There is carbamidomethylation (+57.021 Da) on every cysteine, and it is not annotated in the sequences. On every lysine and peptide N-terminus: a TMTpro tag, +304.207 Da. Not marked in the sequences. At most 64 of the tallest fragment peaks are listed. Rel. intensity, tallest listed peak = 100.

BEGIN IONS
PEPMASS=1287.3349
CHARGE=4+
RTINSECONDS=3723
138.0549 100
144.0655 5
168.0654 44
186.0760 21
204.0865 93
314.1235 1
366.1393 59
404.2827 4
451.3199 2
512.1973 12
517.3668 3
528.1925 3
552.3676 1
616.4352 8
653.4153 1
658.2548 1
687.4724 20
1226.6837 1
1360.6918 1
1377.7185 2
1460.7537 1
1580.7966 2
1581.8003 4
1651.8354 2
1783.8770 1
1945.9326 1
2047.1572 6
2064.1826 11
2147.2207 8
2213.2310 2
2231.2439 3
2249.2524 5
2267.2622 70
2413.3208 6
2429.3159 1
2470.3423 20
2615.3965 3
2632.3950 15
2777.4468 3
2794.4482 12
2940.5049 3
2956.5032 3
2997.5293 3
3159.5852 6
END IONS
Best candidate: VLVAPPSEEANTTK, glycosylated (about 3082 Da of glycan, composition uncertain) (90%)
Precursor neutral mass: 5145.310 Da
Annotation:
* 138.05 = oxonium HexNAc fragment
* 144.07 = oxonium HexNAc fragment
* 168.07 = oxonium HexNAc-2H2O
* 186.08 = oxonium HexNAc-H2O
* 204.09 = oxonium HexNAc
* 366.14 = oxonium HexHexNAc
* 404.28 = b1
* 451.32 = y1
* 512.20 = oxonium HexHexNAcFuc
* 517.37 = b2
* 528.19 = oxonium Hex2HexNAc
* 552.37 = y2
* 616.44 = b3
* 653.42 = y3
* 687.47 = b4
* 1226.68 = b9
* 1360.69 = y10-NH3
* 1377.72 = y10
* 2064.18 = Y0
* 2267.26 = Y1
* 2413.32 = Y1+Fuc
* 2470.34 = Y2
* 2632.40 = Y3
* 2794.45 = Y4
* 2956.50 = Y5

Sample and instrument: Species of origin: Rattus norvegicus. Experimental condition: material: hippocampus; time: young adult (8 weeks old at start); tmt mix: ethanol gavage and water gavage rats; fraction: 2. Digestion of the proteins employed trypsin. Spectra from Q Exactive HF.